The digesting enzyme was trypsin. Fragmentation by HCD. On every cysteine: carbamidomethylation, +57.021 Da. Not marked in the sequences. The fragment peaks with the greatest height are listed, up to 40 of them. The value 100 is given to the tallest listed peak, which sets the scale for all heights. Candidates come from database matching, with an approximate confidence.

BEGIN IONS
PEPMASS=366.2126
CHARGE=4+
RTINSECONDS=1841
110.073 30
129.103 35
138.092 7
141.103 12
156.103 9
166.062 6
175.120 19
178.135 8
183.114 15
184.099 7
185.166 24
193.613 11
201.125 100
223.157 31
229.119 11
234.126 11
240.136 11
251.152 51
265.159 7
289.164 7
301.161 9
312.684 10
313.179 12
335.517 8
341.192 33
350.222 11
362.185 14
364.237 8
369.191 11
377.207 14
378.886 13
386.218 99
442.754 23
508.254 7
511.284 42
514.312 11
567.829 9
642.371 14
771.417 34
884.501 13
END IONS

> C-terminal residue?
R, arginine.

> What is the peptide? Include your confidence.
1. DLVLHIEQKPNR	99%

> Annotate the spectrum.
{"a2+": 201.125, "y3+": 386.218, "internal LH": 251.152, "y8++": 511.284, "y6+": 771.417, "y8+++": 341.192, "internal LH-CO": 223.157, "imm(H)": 110.073, "y7++": 442.754, "y1+": 175.120, "y6-H2O++": 377.207, "y5+": 642.371, "y9+++": 378.886, "y7+": 884.501, "y5-NH3++": 313.179, "internal VLH": 350.222, "y4+": 514.312, "y3++": 193.613, "b2+": 229.119, "y3-NH3+": 369.191, "y9++": 567.829, "internal LHI": 364.237, "y2+": 289.164, "internal HIEQ": 508.254}

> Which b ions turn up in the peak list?
b2.

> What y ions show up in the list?
y1, y2, y3, y4, y5, y6, y7, y8 and y9.

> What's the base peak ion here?
Peak m/z 201.125 -> a2+: the first 2 residues (DL), charge 1+, minus CO.